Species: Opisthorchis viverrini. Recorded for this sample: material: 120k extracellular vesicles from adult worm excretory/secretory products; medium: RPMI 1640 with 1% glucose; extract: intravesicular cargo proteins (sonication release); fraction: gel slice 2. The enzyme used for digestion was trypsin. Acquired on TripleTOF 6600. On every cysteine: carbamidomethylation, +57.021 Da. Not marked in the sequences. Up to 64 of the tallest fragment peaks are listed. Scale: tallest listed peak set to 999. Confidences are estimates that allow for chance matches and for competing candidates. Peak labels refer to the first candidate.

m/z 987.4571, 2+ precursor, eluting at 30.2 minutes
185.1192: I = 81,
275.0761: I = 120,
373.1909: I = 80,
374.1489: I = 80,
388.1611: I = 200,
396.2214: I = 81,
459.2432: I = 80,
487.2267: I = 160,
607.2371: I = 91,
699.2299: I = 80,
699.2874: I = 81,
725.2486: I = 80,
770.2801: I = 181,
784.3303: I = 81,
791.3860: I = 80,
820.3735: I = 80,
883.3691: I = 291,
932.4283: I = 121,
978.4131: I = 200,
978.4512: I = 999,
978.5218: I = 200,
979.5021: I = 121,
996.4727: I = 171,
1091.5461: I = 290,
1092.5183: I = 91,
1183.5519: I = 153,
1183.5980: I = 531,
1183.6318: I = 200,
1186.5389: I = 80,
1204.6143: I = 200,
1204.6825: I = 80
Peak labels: b5+ at 607.2371, b6+ at 770.2801, b7+ at 883.3691, y9+ at 978.4512, b8+ at 996.4727, y10+ at 1091.5461, y11+ at 1204.6143
ID: AICDM(ox)YLIPASFENSAR 0.90
Calculated monoisotopic mass: 1972.9023 Da | Explained intensity: 41% | Bonds covered: 4 of 16 | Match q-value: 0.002